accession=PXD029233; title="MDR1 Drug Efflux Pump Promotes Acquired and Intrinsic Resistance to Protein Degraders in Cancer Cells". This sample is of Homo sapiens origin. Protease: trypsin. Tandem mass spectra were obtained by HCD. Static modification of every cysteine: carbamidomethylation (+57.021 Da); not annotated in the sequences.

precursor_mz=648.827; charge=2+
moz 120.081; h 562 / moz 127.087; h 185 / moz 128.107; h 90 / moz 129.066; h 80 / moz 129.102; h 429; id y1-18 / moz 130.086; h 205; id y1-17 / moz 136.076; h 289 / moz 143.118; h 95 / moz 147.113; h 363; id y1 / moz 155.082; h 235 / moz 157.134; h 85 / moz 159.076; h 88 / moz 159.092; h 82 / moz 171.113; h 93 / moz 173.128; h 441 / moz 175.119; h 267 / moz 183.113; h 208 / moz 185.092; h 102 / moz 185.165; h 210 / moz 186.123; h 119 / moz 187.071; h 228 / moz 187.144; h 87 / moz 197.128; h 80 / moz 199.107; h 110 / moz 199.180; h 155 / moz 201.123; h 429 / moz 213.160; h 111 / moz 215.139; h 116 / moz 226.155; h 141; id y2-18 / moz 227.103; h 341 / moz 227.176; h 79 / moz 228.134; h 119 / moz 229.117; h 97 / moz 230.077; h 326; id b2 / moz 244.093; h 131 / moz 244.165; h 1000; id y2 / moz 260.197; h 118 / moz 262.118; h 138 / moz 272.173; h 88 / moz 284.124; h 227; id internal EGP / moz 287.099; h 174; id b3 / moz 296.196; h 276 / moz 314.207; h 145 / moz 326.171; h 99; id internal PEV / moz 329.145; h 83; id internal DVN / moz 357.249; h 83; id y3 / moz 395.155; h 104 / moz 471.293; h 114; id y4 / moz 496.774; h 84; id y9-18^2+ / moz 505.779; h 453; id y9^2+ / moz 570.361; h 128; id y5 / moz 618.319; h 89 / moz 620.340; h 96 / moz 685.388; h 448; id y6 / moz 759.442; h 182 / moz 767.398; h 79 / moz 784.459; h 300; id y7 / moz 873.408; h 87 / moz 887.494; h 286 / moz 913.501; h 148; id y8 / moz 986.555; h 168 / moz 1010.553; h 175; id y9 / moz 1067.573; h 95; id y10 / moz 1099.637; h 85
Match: [+43.0058]-GEGPEVDVNLPK, probability 0.85 / something else, probability 0.15
PTMs: carbamylation on the N-terminus; Elemental formula: C55H89N15O21; Calculated monoisotopic mass: 1295.6357 Da; Intensity explained: 41%; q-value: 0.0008; Source protein: Neuroblast differentiation-associated protein AHNAK (AHNAK, Q09666); Measured neutral mass: 1295.639 Da; Order not shown by the fragments: G1-E2